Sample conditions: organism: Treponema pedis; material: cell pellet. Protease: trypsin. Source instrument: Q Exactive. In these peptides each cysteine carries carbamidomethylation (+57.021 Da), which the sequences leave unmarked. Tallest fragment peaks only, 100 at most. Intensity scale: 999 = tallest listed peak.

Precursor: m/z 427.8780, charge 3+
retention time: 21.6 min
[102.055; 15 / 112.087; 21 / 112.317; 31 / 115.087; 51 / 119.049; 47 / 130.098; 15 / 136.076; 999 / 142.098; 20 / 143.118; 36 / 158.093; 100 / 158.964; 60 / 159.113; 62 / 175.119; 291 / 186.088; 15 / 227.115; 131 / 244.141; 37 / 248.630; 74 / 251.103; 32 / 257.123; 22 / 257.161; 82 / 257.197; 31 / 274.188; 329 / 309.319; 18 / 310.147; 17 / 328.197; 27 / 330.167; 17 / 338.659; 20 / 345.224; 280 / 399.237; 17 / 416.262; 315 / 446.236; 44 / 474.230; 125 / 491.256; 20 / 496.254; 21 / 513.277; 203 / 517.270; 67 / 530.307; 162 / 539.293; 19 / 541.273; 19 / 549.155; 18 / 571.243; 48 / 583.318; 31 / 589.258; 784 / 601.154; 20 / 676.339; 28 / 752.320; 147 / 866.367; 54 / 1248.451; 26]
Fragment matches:
  102.055 imm E
  112.087 imm R-NH3
  136.076 imm Y
  158.093 y1-NH3
  175.119 y1
  186.088 NA internal
  227.115 b2-NH3
  244.141 b2
  257.123 NAA internal
  257.161 y2-NH3
  274.188 y2
  328.197 y3-NH3
  345.224 y3
  399.237 y4-NH3
  416.262 y4
  446.236 a4
  474.230 b4
  513.277 y5-NH3
  530.307 y5
  571.243 b5-H2O
  589.258 b5
  676.339 y6-NH3
  752.320 b6
  866.367 b7
Putative peptide: SRTEDYNAAVR
P(correct): 0.99
Molecular formula: C52H84N18O20
Precursor mass error: +1.0 ppm
Explained intensity: 85%
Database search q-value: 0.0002
Source protein: Treponemal membrane protein (TPE_0311, S5ZJS7)